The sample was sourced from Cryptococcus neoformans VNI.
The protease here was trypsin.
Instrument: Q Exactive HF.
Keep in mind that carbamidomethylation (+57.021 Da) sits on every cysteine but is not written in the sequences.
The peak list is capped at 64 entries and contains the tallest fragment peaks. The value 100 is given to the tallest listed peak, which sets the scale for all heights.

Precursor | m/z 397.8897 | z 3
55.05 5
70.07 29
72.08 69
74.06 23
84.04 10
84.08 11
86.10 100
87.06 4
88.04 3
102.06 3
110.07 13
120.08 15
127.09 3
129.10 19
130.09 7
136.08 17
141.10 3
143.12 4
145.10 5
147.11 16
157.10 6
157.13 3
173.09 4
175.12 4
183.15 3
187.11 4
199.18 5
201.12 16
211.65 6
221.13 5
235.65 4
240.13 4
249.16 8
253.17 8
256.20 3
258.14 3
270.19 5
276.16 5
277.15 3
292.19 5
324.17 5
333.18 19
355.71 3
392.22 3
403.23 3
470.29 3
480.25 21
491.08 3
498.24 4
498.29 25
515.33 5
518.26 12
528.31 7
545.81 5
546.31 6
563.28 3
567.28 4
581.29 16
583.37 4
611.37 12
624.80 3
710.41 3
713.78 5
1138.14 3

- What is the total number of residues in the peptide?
  The peptide has 10 residues.

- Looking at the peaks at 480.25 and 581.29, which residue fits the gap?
  Observed 101.04, residue mass 101.05, matched to threonine (T).

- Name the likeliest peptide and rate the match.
  LRPMLTFGEK
Certainty: 0.99
Runners-up: none found

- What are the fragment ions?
  y1 (147.11); y1 2+ (74.06); y2 (276.16); y3 (333.18); y4 (480.25); y5 (581.29); b2 (270.19); b4 (498.29); b5 (611.37); y1-H2O (129.10); y1-NH3 (130.09); y2-H2O (258.14); b2-NH3 (253.17); b2-NH3 2+ (127.09); b3-H2O 2+ (175.12); a4 (470.29); a5 (583.37); Imm-P (70.07); Imm-E-H2O (84.04); Imm-K-NH3 (84.08); Imm-L/I (86.10); Imm-E (102.06); Imm-F (120.08)